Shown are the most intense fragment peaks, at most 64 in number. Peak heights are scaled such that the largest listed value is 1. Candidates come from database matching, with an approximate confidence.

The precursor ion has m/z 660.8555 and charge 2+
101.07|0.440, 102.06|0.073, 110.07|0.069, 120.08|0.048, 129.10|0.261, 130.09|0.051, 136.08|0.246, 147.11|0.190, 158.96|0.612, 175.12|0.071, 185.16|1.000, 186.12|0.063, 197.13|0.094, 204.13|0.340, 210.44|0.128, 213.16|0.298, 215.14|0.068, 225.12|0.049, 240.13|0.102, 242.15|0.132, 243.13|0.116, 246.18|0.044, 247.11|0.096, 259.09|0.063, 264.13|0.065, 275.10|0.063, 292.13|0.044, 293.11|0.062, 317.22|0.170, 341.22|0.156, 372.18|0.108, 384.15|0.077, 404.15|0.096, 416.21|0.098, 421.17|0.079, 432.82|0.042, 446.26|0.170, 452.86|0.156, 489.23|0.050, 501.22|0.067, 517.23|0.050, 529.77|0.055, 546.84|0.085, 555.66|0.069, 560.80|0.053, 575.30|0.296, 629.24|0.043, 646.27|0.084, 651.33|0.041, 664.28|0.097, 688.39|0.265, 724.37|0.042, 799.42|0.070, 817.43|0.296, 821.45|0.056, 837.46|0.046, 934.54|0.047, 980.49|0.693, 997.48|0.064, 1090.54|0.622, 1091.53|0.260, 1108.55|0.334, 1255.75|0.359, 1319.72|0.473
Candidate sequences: {"VIQYEIEEIGK": "99%"}
Molecular formula: C60H97N13O20
Calculated mass: 1319.6973 Da
Precursor error: -0.6 ppm
Matched intensity: 68%
Protein: Glucose/Sorbosone dehydrogenase domain-containing protein (NCAV_0605, A0A2K5AQ60)
Location: 28-38
Taxon: Candidatus Nitrosocaldus
Precursor neutral mass: 1319.696 Da
Peptide ends: one end was not made by the enzyme
Residues whose order the peaks leave open: V1-I2
Peak identities: 101.07: immonium Q | 102.06: immonium E | 129.10: y1-H2O | 130.09: y1-NH3 | 136.08: immonium Y | 147.11: y1 | 185.16: a2 | 186.12: y2-H2O | 204.13: y2 | 213.16: b2 | 215.14: EI-CO internal | 225.12: EI-H2O internal | 242.15: IQ internal | 243.13: EI internal | 259.09: EE internal | 264.13: QY-CO internal | 275.10: YE-H2O internal | 292.13: QY internal | 293.11: YE internal | 317.22: y3 | 341.22: b3 | 372.18: EIE internal | 421.17: QYE internal | 446.26: y4 | 501.22: EIEE internal | 575.30: y5 | 688.39: y6 | 799.42: y7-H2O | 817.43: y7 | 980.49: y8 | 1090.54: y9-H2O | 1091.53: y9-NH3 | 1108.55: y9

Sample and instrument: Organism: Candidatus Nitrosocaldus cavascurensis. The study investigates the subunit composition of the archaeal ammonia monooxygenase (AMO) complex using blue-native PAGE complexome profiling of membrane protein complexes. This dataset covers the thermophilic ammonia-oxidizing archaeon Nitrosocaldus cavascurensis, grown as a bioreactor batch culture; selected gel bands from one membrane preparation were analysed by mass spectrometry. Conditions of this sample: material: cell membrane fraction; medium: freshwater medium with 1 mM ammonium chloride and 1 mM pyruvate; setting: bioreactor batch culture at 68 °C, pH 7.0; extract: n-dodecyl-beta-D-maltoside solubilized membrane proteins, blue-native PAGE gel bands. Enzymatic digestion was performed using trypsin. Spectra were acquired on Q Exactive HF. Fragments with a clear isotope pattern were recalculated as singly charged ions.